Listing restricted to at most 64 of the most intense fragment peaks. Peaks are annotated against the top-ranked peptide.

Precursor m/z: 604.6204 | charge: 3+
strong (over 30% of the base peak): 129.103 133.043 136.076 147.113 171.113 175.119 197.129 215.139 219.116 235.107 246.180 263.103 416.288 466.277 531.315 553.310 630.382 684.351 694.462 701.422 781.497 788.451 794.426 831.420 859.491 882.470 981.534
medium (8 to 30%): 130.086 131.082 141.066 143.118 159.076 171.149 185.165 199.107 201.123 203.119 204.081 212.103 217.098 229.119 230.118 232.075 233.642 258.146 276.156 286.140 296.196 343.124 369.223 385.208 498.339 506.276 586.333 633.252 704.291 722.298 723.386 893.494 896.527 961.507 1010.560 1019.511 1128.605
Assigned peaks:
- 147.113: y1
- 246.180: y2
- 416.288: y4
- 531.315: y5
- 630.382: y6
- 701.422: y7
- 788.451: y8
- 859.491: y9
- 1019.511: y10
- 263.103: b2
- 722.298: b7
- 129.103: y1-H2O
- 130.086: y1-NH3
- 633.252: b6-H2O
- 704.291: b7-H2O
- 235.107: a2
- 258.146: internal-SAV
- 286.140: internal-AVD
- 385.208: internal-VDGI
- 133.043: Imm-C(cam)
Best match: FDVSDSAAC[Carbamidomethyl]ASAVDGIVK (near certain, 99%)
Modifications: carbamidomethylation on C9 | Precursor mass error: -0.7 ppm | Bond coverage: 11 of 17 | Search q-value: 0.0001 | Protein's organism: Myxococcus xanthus | Observed mass: 1810.839 Da | Residues the ladder does not order: F1-D2, V3-A7, G15-I16
Probable co-eluting peptide: LSRPEVAEVFMSPPPR [z=3] - y1 175.119, b2 201.123, y3 369.223, y4 466.277, y5 553.310, y6 684.351, y7 831.420, b8 882.470, b9 981.534, b10 1128.605

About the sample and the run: Organism: Myxococcus xanthus DK 1622. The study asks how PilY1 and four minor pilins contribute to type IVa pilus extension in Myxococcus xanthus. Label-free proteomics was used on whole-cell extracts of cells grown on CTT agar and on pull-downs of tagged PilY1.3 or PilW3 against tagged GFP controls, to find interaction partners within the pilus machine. Conditions of this sample: strain: DK1622 derivative. Protease: trypsin. The peptides were measured on Q Exactive.